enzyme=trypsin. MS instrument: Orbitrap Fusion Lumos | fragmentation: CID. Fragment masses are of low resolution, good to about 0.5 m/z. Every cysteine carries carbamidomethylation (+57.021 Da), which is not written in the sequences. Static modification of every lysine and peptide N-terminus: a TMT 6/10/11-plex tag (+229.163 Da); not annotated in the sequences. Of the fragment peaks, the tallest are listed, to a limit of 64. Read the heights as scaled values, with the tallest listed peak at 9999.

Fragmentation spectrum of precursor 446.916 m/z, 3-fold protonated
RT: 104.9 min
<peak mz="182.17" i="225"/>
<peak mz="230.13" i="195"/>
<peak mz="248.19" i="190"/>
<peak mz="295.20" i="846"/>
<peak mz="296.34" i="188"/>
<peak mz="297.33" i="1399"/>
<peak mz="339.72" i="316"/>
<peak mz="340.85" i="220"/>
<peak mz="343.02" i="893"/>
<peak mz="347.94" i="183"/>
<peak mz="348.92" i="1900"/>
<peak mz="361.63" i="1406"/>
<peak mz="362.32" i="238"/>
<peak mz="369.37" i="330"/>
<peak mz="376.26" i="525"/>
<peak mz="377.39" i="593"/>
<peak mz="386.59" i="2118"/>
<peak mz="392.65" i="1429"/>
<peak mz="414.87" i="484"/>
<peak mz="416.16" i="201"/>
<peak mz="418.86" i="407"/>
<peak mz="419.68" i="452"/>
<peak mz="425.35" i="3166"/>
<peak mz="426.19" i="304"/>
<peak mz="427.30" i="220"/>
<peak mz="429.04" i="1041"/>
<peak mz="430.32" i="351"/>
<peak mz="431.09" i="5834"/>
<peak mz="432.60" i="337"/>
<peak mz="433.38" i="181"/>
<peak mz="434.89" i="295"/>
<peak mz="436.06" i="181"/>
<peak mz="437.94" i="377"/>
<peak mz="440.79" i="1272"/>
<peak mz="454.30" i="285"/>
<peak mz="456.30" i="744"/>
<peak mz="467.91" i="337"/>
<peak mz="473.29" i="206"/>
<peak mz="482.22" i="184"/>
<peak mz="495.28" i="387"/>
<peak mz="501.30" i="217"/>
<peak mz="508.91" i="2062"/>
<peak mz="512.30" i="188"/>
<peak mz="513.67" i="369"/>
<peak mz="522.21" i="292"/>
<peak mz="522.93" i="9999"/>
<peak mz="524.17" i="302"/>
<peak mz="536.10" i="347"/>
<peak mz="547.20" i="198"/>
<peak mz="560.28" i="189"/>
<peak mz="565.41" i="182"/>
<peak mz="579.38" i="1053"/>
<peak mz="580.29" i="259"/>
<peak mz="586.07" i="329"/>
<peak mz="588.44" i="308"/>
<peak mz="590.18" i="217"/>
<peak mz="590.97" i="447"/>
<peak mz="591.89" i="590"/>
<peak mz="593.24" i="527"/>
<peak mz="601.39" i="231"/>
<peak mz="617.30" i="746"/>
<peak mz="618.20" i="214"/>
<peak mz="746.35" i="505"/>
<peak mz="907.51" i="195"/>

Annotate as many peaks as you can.
182.17 = y1 +Y, 295.20 = y2 +I, 560.28 = y5 +GAH, 617.30 = y6 +G, 746.35 = y7 +E, 456.30 = b2 +LI, 297.33 = b3^2+ +H, 361.63 = b4^2+ +E, 418.86 = b6^2+ +GG, 907.51 = b7 +A, 454.30 = b7^2+, 522.93 = b8^2+ +H, 348.92 = b8^3+, 579.38 = b9^2+ +I, 386.59 = b9^3+, 618.20 = y6 iso1

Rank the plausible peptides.
LIHEGGAHIY
Conf.: very strong
Other possibilities: nothing close

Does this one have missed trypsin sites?
None present.

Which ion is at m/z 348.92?
Ion: b8^3+. m/z: 348.92. Corresponds to the first 8 residues (LIHEGGAH), charge 3+.

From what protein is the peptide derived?
NADPH--cytochrome P450 reductase (Por, P00388), residues 619 to 628.

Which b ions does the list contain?
b2, b3, b4, b6, b7, b8 and b9.